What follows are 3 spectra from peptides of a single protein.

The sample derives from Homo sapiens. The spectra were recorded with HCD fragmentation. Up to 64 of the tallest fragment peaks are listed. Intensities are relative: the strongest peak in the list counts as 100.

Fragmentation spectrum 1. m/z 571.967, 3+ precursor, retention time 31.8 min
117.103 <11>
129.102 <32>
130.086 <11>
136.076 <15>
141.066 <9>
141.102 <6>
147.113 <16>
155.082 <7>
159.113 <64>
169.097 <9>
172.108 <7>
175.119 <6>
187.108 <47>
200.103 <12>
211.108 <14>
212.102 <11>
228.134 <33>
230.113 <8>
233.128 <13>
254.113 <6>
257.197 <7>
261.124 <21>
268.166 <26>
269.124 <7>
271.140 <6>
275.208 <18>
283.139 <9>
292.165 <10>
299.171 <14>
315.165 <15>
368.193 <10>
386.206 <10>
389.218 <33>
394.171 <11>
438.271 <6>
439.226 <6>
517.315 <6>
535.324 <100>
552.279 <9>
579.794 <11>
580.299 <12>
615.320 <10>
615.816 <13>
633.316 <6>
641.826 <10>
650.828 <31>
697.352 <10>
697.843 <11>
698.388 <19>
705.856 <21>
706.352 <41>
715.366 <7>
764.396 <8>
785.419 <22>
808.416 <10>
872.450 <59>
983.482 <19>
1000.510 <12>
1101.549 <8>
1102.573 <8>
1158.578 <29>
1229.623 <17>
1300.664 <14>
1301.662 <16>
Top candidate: VSVQAAGTQSSYPYKK [99%]
Peak assignments: 129.10 is y1-H2O; 130.09 is y1-NH3; 136.08 is Imm-Y; 147.11 is y1; 159.11 is a2; 169.10 is b2-H2O; 172.11 is internal QA-CO; 187.11 is b2; 200.10 is internal QA; 212.10 is internal TQ-H2O; 228.13 is internal VQ; 230.11 is internal TQ; 233.13 is internal YP-CO; 257.20 is y2-H2O; 261.12 is internal YP; 268.17 is y4 2+; 271.14 is internal QAA; 275.21 is y2; 292.17 is internal YK; 299.17 is internal VQA; 315.17 is internal SVQ; 386.21 is internal SVQA; 389.22 is internal PYK; 438.27 is y3; 517.32 is y4-H2O; 535.32 is y4; 552.28 is internal YPYK; 579.79 is y10 2+; 580.30 is y10 2+ iso1; 641.83 is y12-H2O 2+; 650.83 is y12 2+; 697.35 is b8-NH3; 698.39 is y5; 705.86 is y13-H2O 2+; 706.35 is y13-NH3 2+; 764.40 is y14 2+; 785.42 is y6; 872.45 is y7; 983.48 is y8-NH3; 1000.51 is y8; 1101.55 is y9; 1158.58 is y10; 1229.62 is y11; 1300.66 is y12; 1301.66 is y12 iso1

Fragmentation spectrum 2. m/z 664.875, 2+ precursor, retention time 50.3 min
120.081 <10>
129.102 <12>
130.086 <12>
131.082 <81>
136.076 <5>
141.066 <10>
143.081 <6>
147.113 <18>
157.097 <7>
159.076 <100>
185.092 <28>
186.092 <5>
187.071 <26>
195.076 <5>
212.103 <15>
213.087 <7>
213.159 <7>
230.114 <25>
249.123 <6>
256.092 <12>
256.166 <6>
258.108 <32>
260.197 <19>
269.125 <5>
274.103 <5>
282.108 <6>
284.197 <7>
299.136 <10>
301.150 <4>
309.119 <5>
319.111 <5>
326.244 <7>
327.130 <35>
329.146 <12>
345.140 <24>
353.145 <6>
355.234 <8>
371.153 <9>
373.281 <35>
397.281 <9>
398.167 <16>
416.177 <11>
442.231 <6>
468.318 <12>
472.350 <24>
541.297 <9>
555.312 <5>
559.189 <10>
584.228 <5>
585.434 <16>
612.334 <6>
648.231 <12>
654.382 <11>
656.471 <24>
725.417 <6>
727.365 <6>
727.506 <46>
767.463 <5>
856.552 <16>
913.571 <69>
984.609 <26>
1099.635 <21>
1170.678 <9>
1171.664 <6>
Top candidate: SAADAGEAALVLLK [99%]
Peak assignments: 129.10 is y1-H2O; 130.09 is y1-NH3; 131.08 is a2; 141.07 is b2-H2O; 143.08 is internal AA; 147.11 is y1; 159.08 is b2; 187.07 is internal AD; 212.10 is b3-H2O; 213.16 is internal LV; 230.11 is b3; 256.17 is internal AAL; 258.11 is internal AAD; 260.20 is y2; 284.20 is internal ALV; 326.24 is internal LVL; 327.13 is b4-H2O; 329.15 is internal AADA; 345.14 is b4; 355.23 is internal AALV; 373.28 is y3; 397.28 is internal ALVL; 398.17 is b5-H2O; 416.18 is b5; 472.35 is y4; 584.23 is b7-H2O; 585.43 is y5; 656.47 is y6; 727.51 is y7; 856.55 is y8; 913.57 is y9; 984.61 is y10; 1099.64 is y11; 1170.68 is y12

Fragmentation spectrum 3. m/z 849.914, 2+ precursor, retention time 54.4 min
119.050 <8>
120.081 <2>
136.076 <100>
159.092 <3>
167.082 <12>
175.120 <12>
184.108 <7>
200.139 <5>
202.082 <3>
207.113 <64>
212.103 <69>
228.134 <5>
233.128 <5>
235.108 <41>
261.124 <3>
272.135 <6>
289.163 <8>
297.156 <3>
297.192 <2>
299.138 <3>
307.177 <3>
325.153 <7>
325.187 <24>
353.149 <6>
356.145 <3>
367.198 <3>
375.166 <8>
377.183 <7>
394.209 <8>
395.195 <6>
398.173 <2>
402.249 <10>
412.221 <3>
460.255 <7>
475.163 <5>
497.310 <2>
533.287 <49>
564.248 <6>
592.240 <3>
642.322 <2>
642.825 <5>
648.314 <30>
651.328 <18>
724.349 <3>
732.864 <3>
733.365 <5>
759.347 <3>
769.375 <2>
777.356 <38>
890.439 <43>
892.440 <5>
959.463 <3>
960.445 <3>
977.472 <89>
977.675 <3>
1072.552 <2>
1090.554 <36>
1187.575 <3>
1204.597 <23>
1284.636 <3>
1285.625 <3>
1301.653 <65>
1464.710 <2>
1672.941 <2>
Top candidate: AYYPNLSLEDMLNR [99%]
Peak assignments: 136.08 is Imm-Y; 175.12 is y1; 184.11 is internal PN-CO; 200.14 is internal NL-CO; 207.11 is a2; 212.10 is internal PN; 228.13 is internal NL; 233.13 is internal YP-CO; 235.11 is b2; 261.12 is internal YP; 272.14 is y2-NH3; 289.16 is y2; 325.19 is internal PNL; 375.17 is internal YPN; 398.17 is b3; 402.25 is y3; 412.22 is internal PNLS; 533.29 is y4; 592.24 is b5-NH3; 642.32 is y11-H2O 2+; 642.83 is y11-NH3 2+; 648.31 is y5; 651.33 is y11 2+; 724.35 is y12-NH3 2+; 732.86 is y12 2+; 733.37 is y12 2+ iso1; 759.35 is y6-H2O; 777.36 is y6; 890.44 is y7; 959.46 is y8-H2O; 960.45 is y8-NH3; 977.47 is y8; 1072.55 is y9-H2O; 1090.55 is y9; 1187.58 is y10-NH3; 1204.60 is y10; 1284.64 is y11-NH3; 1301.65 is y11; 1464.71 is y12

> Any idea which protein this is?
Ribokinase (RBKS, Q9H477).

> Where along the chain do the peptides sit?
SAADAGEAALVLLK (213-226), AYYPNLSLEDMLNR (280-293), VSVQAAGTQSSYPYKK (300-315).

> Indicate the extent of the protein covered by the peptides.
Of the 322 residues in the protein, the peptides cover 44, or 14%.